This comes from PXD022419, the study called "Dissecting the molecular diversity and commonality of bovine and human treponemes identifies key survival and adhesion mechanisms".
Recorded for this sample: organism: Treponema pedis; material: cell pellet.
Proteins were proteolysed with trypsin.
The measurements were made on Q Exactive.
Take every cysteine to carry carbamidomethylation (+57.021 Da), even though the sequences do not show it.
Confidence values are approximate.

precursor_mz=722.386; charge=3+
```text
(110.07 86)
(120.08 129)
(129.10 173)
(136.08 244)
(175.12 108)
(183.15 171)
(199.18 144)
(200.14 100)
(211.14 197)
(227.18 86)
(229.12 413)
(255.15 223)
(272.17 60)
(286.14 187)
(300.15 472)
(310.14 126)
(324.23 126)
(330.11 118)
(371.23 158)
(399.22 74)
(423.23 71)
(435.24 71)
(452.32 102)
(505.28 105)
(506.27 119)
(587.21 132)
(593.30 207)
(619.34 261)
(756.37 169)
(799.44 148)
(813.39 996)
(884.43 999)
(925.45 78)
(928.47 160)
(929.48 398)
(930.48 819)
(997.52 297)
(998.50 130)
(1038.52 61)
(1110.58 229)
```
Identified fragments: [(884.43, "y8"), (813.39, "y7"), (997.52, "y9"), (136.08, "imm Y"), (1110.58, "y10"), (255.15, "y2-17"), (593.30, "y5"), (211.14, "PL internal"), (183.15, "PL-28 internal"), (756.37, "y6"), (199.18, "LI-28 internal"), (587.21, "b5-17"), (324.23, "PLI internal"), (506.27, "y4"), (330.11, "b3-17"), (175.12, "y1"), (452.32, "KPLI internal"), (227.18, "LI internal"), (925.45, "b8-17"), (435.24, "y3"), (1038.52, "b9-17"), (272.17, "y2")]
Putative peptide: QAM[Oxidation]QEKPLILLAGYSAYPR
How sure: 99%
PTMs: oxidation on M3
Formula: C98H157N25O28S
Cleavages seen: 10 of 18
Source protein: Serine hydroxymethyltransferase (glyA, S6A353)
Position in protein: 223-241